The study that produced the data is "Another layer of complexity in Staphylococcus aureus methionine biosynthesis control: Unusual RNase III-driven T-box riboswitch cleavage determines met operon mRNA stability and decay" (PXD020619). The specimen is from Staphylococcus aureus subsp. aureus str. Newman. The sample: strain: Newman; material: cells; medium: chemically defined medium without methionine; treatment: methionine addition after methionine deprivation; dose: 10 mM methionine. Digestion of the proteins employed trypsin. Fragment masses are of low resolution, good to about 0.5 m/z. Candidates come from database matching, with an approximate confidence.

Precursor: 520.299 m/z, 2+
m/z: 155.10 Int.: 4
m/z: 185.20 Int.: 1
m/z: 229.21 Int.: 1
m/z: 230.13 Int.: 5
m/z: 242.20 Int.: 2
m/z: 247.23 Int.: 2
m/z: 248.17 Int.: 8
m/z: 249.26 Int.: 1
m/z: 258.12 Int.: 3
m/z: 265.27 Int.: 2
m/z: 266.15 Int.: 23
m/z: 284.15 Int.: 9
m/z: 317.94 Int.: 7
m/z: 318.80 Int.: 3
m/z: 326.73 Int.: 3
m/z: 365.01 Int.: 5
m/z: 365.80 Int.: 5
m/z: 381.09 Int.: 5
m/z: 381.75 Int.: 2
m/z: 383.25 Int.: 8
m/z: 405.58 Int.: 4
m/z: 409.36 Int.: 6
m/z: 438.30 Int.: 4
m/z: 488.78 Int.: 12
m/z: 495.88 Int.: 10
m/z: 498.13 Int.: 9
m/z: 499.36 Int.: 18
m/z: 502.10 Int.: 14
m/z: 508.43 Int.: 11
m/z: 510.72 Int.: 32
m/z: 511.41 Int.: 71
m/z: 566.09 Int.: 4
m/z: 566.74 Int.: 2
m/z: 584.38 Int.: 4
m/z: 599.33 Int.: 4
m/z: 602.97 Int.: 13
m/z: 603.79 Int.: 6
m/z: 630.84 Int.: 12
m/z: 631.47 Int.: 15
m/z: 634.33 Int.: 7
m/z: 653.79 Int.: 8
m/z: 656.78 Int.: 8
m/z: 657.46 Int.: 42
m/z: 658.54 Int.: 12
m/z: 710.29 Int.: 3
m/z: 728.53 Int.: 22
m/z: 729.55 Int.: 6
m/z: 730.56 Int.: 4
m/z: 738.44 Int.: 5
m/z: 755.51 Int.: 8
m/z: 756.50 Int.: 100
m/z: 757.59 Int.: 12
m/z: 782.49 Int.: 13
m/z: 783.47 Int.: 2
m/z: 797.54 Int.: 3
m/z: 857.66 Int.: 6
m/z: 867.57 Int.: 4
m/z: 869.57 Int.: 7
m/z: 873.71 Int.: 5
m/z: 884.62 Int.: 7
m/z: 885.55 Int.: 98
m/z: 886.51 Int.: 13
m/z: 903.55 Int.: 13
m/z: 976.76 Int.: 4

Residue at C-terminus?
Lysine [K].

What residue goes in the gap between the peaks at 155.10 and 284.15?
Taking the difference yields 129.05, in agreement with glutamate (E), residue mass 129.04.

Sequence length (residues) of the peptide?
Length: 8 residues.

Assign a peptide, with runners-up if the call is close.
- R[Label:13C(6)15N(4)]LETFVEK[Label:13C(6)15N(2)]: 0.99

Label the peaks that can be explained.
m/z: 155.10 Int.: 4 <y1>
m/z: 185.20 Int.: 1 <?>
m/z: 229.21 Int.: 1 <?>
m/z: 230.13 Int.: 5 <?>
m/z: 242.20 Int.: 2 <?>
m/z: 247.23 Int.: 2 <?>
m/z: 248.17 Int.: 8 <?>
m/z: 249.26 Int.: 1 <?>
m/z: 258.12 Int.: 3 <?>
m/z: 265.27 Int.: 2 <?>
m/z: 266.15 Int.: 23 <y2-H2O or y4++>
m/z: 284.15 Int.: 9 <y2>
m/z: 317.94 Int.: 7 <?>
m/z: 318.80 Int.: 3 <?>
m/z: 326.73 Int.: 3 <?>
m/z: 365.01 Int.: 5 <?>
m/z: 365.80 Int.: 5 <?>
m/z: 381.09 Int.: 5 <?>
m/z: 381.75 Int.: 2 <?>
m/z: 383.25 Int.: 8 <y3>
m/z: 405.58 Int.: 4 <?>
m/z: 409.36 Int.: 6 <b3>
m/z: 438.30 Int.: 4 <?>
m/z: 488.78 Int.: 12 <?>
m/z: 495.88 Int.: 10 <?>
m/z: 498.13 Int.: 9 <?>
m/z: 499.36 Int.: 18 <?>
m/z: 502.10 Int.: 14 <?>
m/z: 508.43 Int.: 11 <?>
m/z: 510.72 Int.: 32 <?>
m/z: 511.41 Int.: 71 <precursor-H2O++>
m/z: 566.09 Int.: 4 <?>
m/z: 566.74 Int.: 2 <?>
m/z: 584.38 Int.: 4 <?>
m/z: 599.33 Int.: 4 <?>
m/z: 602.97 Int.: 13 <?>
m/z: 603.79 Int.: 6 <?>
m/z: 630.84 Int.: 12 <?>
m/z: 631.47 Int.: 15 <y5>
m/z: 634.33 Int.: 7 <?>
m/z: 653.79 Int.: 8 <?>
m/z: 656.78 Int.: 8 <?>
m/z: 657.46 Int.: 42 <b5>
m/z: 658.54 Int.: 12 <b5 13C>
m/z: 710.29 Int.: 3 <?>
m/z: 728.53 Int.: 22 <a6>
m/z: 729.55 Int.: 6 <?>
m/z: 730.56 Int.: 4 <?>
m/z: 738.44 Int.: 5 <b6-H2O>
m/z: 755.51 Int.: 8 <?>
m/z: 756.50 Int.: 100 <b6>
m/z: 757.59 Int.: 12 <b6 13C>
m/z: 782.49 Int.: 13 <?>
m/z: 783.47 Int.: 2 <?>
m/z: 797.54 Int.: 3 <?>
m/z: 857.66 Int.: 6 <?>
m/z: 867.57 Int.: 4 <b7-H2O>
m/z: 869.57 Int.: 7 <?>
m/z: 873.71 Int.: 5 <?>
m/z: 884.62 Int.: 7 <?>
m/z: 885.55 Int.: 98 <b7>
m/z: 886.51 Int.: 13 <b7 13C>
m/z: 903.55 Int.: 13 <?>
m/z: 976.76 Int.: 4 <?>

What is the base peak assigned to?
The signal at m/z 756.50 is annotated b6: the first 6 residues (RLETFV), charge 1+.